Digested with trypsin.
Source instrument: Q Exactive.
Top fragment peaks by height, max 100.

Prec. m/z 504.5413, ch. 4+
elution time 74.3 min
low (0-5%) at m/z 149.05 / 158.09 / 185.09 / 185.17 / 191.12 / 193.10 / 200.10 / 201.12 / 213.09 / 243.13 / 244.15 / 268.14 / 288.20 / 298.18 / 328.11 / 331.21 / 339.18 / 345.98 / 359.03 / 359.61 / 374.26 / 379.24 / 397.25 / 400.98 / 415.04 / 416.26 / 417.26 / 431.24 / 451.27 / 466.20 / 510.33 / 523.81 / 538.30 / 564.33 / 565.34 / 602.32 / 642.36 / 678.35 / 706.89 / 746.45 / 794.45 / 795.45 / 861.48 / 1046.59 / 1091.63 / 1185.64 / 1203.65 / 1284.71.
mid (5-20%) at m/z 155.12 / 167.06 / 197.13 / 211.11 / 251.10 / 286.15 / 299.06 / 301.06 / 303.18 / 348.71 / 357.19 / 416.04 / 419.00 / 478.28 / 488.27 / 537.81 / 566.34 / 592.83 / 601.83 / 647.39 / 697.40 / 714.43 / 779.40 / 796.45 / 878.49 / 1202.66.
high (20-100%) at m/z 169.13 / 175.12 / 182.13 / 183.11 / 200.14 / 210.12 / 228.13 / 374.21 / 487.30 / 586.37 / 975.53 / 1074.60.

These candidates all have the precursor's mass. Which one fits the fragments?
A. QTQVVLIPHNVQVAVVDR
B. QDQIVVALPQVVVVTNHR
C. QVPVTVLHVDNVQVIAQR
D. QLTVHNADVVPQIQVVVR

QVPVTVLHVDNVQVIAQR, candidate C. The matched b and y ions number 1 for A, 1 for B, 12 for C and 1 for D.

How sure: 99%
Fragment ions: 175.12 (y1), 303.18 (y2), 374.21 (y3), 487.30 (y4), 244.15 (y4++), 586.37 (y5), 714.43 (y6), 796.45 (y14++), 564.33 (y15+++), 228.13 (b2), 1202.66 (b11), 601.83 (b11++), 158.09 (y1-NH3), 286.15 (y2-NH3), 357.19 (y3-NH3), 697.40 (y6-NH3), 210.12 (b2-H2O), 211.11 (b2-NH3), 1185.64 (b11-NH3), 592.83 (b11-H2O++), 1284.71 (b12-NH3), 642.36 (b12-H2O++), 706.89 (b13-NH3++), 200.14 (a2), 169.13 (int VP-CO), 183.11 (int VT-H2O), 197.13 (int VP), 200.10 (int AQ), 201.12 (int VT), 298.18 (int PVT), 397.25 (int VPVT), 451.27 (int TVLH), 510.33 (int PVTVL), 647.39 (int PVTVLH)